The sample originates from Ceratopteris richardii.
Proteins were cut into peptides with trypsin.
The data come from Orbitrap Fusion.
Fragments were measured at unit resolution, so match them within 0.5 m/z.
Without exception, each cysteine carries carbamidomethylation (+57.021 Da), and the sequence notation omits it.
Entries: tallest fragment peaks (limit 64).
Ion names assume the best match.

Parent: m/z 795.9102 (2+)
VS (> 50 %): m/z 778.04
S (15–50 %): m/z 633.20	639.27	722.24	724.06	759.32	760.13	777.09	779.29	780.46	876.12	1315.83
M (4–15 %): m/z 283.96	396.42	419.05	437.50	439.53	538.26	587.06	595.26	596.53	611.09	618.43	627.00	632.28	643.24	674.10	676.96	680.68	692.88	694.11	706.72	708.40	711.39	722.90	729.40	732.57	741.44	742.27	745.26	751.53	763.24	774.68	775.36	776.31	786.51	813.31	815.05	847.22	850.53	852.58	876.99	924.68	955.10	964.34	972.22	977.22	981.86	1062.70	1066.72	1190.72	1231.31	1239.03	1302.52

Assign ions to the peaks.
538.26 -> y4, 595.26 -> y5 +G, 708.40 -> y6 +L, 779.29 -> y7 +A, 850.53 -> y8 +A, 1062.70 -> y10 +VL, 1190.72 -> y11 +Q, 724.06 -> y14++ +AGQ, 741.44 -> b8, 1315.83 -> b14, 780.46 -> y7 iso1

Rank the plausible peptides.
GSAGQQVLAALGFDEK [99%]

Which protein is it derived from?
Clp R domain-containing protein (KP509_02G099200, A0A8T2VKI1), residues 224 to 239.

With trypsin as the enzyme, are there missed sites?
None were missed.